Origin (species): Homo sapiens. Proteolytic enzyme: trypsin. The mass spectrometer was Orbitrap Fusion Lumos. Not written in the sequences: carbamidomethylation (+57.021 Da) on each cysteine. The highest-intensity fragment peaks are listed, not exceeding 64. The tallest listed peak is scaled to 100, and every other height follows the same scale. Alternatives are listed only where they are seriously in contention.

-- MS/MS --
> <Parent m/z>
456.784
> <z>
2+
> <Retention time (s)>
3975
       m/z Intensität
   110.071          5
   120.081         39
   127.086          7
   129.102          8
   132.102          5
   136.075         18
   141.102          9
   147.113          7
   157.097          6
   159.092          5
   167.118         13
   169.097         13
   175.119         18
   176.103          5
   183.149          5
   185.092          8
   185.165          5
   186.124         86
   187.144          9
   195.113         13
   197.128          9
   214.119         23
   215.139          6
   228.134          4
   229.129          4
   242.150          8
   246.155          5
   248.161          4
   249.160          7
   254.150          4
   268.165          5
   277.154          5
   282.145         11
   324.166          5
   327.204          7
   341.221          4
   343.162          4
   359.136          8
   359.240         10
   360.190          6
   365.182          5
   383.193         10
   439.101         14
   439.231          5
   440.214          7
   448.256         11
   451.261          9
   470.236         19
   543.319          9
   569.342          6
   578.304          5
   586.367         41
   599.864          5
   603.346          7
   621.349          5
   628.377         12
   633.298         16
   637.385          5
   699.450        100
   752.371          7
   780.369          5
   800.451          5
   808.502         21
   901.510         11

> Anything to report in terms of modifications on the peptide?
No, there is none to report.

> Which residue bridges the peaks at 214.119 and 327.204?
Subtraction gives 113.085, which matches the residue mass of leucine or isoleucine (L/I) (113.084).

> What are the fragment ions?
175.119 is y1 +R | 246.155 is y2 +A | 359.240 is y3 +L | 586.367 is y5 +QV | 699.450 is y6 +L | 214.119 is b2 +NV | 327.204 is b3 +L | 229.129 is y2-NH3 | 569.342 is y5-NH3 | 186.124 is a2 | 341.221 is VLQ internal

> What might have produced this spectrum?
NVLQVLAR
Estimated confidence: 98%

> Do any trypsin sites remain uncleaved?
No, none.

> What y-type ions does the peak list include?
y1, y2, y3, y5 and y6.

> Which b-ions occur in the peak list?
b2 and b3.